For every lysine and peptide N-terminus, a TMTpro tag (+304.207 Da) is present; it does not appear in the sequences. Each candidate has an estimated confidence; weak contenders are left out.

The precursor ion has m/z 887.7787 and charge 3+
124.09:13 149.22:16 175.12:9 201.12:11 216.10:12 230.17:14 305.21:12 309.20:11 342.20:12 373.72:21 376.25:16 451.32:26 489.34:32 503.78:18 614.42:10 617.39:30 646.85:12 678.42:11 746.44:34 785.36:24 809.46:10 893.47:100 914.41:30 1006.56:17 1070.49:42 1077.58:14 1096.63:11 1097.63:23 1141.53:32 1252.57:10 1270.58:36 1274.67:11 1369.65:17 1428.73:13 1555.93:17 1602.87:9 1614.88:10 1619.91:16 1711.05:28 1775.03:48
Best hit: ALQEM[Oxidation]LANTVEAGVESSQGGGHR
Probability correct: 99%
Formula: C103[13C]7H182N32[15N]2O40S | Theoretical neutral mass: 2660.3149 Da | Precursor mass error: -0.2 ppm | Bond coverage: 14 of 22 | Source protein: Ryanodine receptor 1 (Ryr1, E9PZQ0) | Protein positions: 78-100 | Taxon: Mus musculus | Stretches of unproven order: N8-T9, G13-V14, S16-H22
Peak identities: 893.47 = b5 | 1070.49 = y11 | 1270.58 = y13 | 746.44 = b4 | 489.34 = b2 | 1141.53 = y12 | 914.41 = y9 | 617.39 = b3 | 785.36 = y8 | 1006.56 = b6 | 1369.65 = y14 | 376.25 = b1 | 1077.58 = b7 | 305.21 = cleaved tag | 216.10 = int. NT | 201.12 = int. TV | 1274.67 = b9-H2O | 1252.57 = y13-H2O | 175.12 = y1

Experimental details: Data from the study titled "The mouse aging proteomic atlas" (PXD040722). The sample under study is from Mus musculus. Recorded for this sample: strain: C57BL/6J; genotype: wild type; mixed in run: ages 6, 15, 24 and 30 months. The enzyme used for digestion was trypsin. Measured on Orbitrap Fusion Lumos.